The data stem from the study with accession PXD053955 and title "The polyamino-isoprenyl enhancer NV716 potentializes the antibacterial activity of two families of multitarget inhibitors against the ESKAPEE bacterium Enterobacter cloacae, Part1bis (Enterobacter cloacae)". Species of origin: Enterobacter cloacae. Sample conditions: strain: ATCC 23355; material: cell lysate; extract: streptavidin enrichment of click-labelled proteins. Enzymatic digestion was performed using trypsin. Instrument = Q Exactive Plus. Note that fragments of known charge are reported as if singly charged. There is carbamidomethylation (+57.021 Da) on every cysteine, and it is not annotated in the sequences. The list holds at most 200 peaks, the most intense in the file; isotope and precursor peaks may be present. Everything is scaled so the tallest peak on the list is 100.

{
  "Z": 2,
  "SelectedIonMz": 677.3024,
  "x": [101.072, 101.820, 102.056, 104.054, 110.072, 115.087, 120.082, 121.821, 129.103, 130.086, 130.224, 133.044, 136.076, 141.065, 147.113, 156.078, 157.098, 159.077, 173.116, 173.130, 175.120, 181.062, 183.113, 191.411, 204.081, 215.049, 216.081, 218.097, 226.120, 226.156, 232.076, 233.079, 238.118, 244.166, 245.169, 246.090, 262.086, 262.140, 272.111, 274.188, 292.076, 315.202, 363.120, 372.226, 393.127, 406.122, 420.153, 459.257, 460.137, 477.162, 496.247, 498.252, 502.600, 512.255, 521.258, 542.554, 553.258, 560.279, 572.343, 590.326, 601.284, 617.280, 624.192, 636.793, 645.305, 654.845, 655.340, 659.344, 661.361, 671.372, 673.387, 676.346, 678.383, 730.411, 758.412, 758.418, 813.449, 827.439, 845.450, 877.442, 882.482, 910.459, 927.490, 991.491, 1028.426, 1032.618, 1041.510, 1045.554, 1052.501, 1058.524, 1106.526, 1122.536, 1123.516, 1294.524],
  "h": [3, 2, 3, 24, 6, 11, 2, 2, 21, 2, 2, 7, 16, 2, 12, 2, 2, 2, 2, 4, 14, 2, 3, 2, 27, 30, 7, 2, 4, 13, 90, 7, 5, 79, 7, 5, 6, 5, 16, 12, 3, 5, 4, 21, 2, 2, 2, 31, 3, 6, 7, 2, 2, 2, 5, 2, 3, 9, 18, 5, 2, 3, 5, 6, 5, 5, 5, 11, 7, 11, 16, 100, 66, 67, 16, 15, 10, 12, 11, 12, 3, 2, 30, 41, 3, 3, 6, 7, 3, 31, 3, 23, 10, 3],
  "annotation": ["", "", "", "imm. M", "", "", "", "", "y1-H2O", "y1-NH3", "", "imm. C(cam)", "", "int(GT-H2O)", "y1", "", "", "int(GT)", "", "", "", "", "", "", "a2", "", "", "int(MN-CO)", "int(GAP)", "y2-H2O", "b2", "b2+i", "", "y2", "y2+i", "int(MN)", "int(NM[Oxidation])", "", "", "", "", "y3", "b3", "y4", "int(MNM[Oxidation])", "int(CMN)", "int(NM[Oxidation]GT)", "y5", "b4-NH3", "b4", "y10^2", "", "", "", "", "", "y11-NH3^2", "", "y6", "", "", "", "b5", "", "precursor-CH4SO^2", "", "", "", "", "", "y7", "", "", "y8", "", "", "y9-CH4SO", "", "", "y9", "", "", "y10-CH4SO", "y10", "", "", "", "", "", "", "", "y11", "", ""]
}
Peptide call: ACMNM[Oxidation]GTLSGAPK
P(correct): 99%
Modified residues: oxidation on M5
Molecular formula: C53H92N16O19S3
Calculated mass: 1352.5887 Da
Bond coverage: 11 of 12
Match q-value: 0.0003
Observed mass: 1352.590 Da
Residues the ladder does not order: A1-C2